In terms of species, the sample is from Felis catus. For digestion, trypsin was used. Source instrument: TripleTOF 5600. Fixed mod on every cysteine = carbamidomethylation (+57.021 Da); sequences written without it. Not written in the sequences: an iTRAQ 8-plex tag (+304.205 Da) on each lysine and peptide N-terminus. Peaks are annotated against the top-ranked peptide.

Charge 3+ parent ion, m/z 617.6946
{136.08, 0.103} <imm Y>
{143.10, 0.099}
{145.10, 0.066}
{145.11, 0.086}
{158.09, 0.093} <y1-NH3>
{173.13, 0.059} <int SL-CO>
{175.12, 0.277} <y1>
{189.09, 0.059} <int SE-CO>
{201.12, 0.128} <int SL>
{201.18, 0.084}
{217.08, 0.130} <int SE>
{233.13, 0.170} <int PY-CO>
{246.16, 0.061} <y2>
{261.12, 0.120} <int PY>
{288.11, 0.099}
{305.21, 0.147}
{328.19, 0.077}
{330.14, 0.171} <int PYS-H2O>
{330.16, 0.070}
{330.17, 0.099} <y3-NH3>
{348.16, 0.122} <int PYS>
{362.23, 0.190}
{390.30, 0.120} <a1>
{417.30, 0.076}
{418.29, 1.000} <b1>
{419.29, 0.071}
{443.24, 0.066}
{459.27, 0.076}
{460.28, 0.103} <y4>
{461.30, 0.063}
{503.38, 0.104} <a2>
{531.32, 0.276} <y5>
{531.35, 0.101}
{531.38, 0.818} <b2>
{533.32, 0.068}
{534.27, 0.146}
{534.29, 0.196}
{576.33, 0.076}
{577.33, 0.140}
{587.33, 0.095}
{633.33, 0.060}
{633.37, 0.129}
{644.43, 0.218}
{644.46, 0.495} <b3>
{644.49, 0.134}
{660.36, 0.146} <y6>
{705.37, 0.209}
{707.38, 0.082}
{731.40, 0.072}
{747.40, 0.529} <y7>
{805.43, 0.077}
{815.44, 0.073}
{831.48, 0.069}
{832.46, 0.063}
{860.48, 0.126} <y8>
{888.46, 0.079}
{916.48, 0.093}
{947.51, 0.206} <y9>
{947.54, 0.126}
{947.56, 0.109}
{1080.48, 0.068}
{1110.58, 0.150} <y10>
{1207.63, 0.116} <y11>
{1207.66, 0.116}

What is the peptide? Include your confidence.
{"LILPYSLSEAITAR": "near certain, 99%"}